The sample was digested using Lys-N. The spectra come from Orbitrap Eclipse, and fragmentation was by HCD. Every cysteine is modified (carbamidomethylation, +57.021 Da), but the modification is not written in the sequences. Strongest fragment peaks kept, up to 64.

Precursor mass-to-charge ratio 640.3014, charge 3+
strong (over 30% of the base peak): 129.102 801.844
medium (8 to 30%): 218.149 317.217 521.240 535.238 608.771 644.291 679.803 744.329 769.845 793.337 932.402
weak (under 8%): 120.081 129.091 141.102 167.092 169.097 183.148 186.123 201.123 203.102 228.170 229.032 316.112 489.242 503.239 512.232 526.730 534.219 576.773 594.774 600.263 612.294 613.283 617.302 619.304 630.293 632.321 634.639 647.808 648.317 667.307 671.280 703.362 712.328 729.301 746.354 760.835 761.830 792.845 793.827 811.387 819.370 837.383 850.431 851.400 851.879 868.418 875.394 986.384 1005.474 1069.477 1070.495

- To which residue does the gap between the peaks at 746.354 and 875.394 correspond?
  Subtraction gives 129.040, which matches the residue mass of glutamate (E) (129.043).

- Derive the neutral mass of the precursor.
  By the relation M = (m/z − 1.00728) × 3, M is 1917.882 Da.

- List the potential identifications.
  KGNAM[Oxidation]VEEGHFAAEDVKA (near certain, 99%)

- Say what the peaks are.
  120.081 is imm. F | 169.097 is b2-NH3 | 186.123 is b2 | 201.123 is y2-NH3 | 218.149 is y2 | 228.170 is internal VK | 316.112 is internal EEG | 317.217 is y3 | 526.730 is b10-NH3 2+ | 535.238 is b10 2+ | 600.263 is b11-NH3 2+ | 608.771 is b11 2+ | 617.302 is b6 | 632.321 is y6 | 644.291 is b12 2+ | 679.803 is b13 2+ | 703.362 is y7 | 744.329 is b14 2+ | 746.354 is b7 | 792.845 is b15-H2O 2+ | 793.337 is b15-NH3 2+ | 801.844 is b15 2+ | 811.387 is b8-CH4SO | 850.431 is y8 | 868.418 is b9-CH4SO | 875.394 is b8 | 932.402 is b9 | 1005.474 is b10-CH4SO | 1069.477 is b10